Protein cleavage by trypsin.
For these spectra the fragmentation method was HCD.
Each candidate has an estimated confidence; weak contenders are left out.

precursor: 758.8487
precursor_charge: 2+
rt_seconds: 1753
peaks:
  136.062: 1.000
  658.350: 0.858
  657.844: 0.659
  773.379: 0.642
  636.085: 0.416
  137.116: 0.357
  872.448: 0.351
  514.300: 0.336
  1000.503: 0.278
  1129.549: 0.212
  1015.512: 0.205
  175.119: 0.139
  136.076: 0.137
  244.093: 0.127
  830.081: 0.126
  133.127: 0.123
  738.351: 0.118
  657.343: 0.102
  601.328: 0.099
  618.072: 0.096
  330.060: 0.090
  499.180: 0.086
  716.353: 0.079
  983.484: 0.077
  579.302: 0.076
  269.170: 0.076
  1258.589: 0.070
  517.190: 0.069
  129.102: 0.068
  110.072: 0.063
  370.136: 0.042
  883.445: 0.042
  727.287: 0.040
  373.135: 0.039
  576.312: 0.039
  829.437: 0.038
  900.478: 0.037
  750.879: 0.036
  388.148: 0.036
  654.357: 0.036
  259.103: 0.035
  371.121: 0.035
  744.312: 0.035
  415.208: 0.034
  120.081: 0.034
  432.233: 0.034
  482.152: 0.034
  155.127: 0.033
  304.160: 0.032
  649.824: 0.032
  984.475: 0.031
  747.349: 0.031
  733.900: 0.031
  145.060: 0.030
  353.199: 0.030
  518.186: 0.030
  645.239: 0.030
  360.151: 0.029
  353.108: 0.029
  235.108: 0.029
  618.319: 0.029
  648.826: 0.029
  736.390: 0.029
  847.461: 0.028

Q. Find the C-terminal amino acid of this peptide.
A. It is arginine (R).

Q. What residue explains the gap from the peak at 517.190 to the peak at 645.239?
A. The gap equals 128.049 and corresponds to glutamine (Q), which has a residue mass of 128.059.

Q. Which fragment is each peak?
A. 175.119 (y1 +R) | 304.160 (y2 +E) | 514.300 (y4 +PL) | 601.328 (y5 +S) | 658.350 (y6 +G) | 773.379 (y7 +N[Deamidated]) | 872.448 (y8 +V) | 1000.503 (y9 +Q) | 1129.549 (y10 +E) | 1258.589 (y11 +E) | 145.060 (b2 +GS) | 259.103 (b3 +N) | 388.148 (b4 +E) | 517.190 (b5 +E) | 645.239 (b6 +Q) | 744.312 (b7 +V) | 983.484 (y9-NH3) | 370.136 (b4-H2O) | 371.121 (b4-NH3) | 499.180 (b5-H2O) | 727.287 (b7-NH3) | 360.151 (a4) | 244.093 (internal NE) | 373.135 (internal NEE)

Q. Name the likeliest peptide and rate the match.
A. GSNEEQVN[Deamidated]GSPLER
Confidence: confident

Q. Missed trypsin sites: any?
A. No, none.

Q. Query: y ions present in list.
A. y1, y2, y4, y5, y6, y7, y8, y9, y10 and y11.

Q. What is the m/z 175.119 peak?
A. Identity of m/z 175.119: y1 - the last residue (R), charge 1+.

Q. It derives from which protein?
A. Zinc finger transcription factor Trps1 (TRPS1, Q9UHF7), residues 969 to 982.